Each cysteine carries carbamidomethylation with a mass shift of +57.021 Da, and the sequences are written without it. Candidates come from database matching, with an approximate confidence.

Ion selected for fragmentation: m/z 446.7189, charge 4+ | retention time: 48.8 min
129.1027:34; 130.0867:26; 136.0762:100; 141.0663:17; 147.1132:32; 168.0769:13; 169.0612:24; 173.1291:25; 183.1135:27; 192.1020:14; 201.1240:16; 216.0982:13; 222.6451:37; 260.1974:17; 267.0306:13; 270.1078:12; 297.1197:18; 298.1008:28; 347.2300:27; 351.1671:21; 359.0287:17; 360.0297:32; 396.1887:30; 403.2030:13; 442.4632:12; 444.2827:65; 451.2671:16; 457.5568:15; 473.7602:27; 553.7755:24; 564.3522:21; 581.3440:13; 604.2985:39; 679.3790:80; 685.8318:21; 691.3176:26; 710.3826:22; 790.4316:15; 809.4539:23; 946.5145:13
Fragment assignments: 147.1132: y1 | 260.1974: y2 | 347.2300: y3 | 444.2827: y4 | 222.6451: y4^2+ | 581.3440: y5 | 710.3826: y6 | 809.4539: y7 | 946.5145: y8 | 473.7602: y8^2+ | 553.7755: y9^2+ | 604.2985: y10^2+ | 403.2030: y10^3+ | 685.8318: y11^2+ | 457.5568: y11^3+ | 129.1027: y1-H2O | 130.0867: y1-NH3 | 168.0769: b2-H2O | 169.0612: b2-NH3 | 297.1197: b3-H2O | 298.1008: b3-NH3 | 396.1887: b4-H2O | 442.4632: prec-NH3^4+ | 173.1291: internal SL-CO | 183.1135: internal SL-H2O | 201.1240: internal SL | 136.0762: immonium Y
Shortlist:
1. QGEVYTCHVEHPSLK: 99%
Mods: only the fixed ones | Formula: C77H118N22O25S | Calculated monoisotopic mass: 1782.8359 Da | Explained intensity: 72% | Bond coverage: 11 of 14 | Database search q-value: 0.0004 | Observed mass: 1782.846 Da | Termini: one end was not made by the enzyme

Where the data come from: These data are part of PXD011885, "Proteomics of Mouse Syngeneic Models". The analysed material came from Mus musculus. The sample: strain: A20; tumor type: B cell lymphoma; extract: membrane-enriched fraction. Cleavage enzyme: trypsin. The spectra come from Q Exactive, and fragmentation was by HCD.